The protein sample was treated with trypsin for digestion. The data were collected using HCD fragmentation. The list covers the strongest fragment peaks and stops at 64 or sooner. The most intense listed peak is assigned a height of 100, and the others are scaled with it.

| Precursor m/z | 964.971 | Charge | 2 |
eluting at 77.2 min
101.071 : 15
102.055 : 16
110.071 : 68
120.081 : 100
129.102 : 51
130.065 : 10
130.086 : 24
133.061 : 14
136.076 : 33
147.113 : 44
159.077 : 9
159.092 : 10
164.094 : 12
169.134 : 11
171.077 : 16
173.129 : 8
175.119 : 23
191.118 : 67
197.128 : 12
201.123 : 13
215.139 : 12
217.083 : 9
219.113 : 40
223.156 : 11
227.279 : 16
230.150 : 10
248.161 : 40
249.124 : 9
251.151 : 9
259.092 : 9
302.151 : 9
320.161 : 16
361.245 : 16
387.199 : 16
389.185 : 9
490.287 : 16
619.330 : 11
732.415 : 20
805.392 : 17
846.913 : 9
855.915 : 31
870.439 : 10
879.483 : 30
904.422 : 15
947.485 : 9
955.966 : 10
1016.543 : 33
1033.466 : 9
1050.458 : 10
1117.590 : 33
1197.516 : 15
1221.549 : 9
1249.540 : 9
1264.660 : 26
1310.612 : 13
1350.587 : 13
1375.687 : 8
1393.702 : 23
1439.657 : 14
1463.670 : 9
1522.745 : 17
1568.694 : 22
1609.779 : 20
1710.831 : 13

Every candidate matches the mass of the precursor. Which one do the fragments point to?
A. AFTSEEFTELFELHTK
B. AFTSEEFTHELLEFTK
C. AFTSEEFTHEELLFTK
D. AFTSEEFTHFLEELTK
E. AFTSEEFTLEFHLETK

Answer: D

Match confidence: 99%
Annotated peaks:
mz,ion
120.08,F immonium
110.07,H immonium
191.12,a2
129.10,y1-18
147.11,y1
219.11,b2
248.16,y2
1016.54,y8
1117.59,y9
855.92,y14^2+
879.48,y7
1264.66,y10
130.09,y1-17
1393.70,y11
1568.69,b13
1609.78,y13
732.42,y6
805.39,y13^2+
1522.75,y12
320.16,b3
361.25,y3
102.06,E immonium
490.29,y4
1197.52,b10
1439.66,b12
1710.83,y14
1310.61,b11
215.14,internal LT
197.13,internal LT-18
619.33,y5
230.15,y2-18
1050.46,b9
955.97,precursor-18^2+
249.12,internal FT
259.09,internal EE
217.08,internal SE
389.19,b4-18
846.91,y14-18^2+
302.15,b3-18
1375.69,y11-18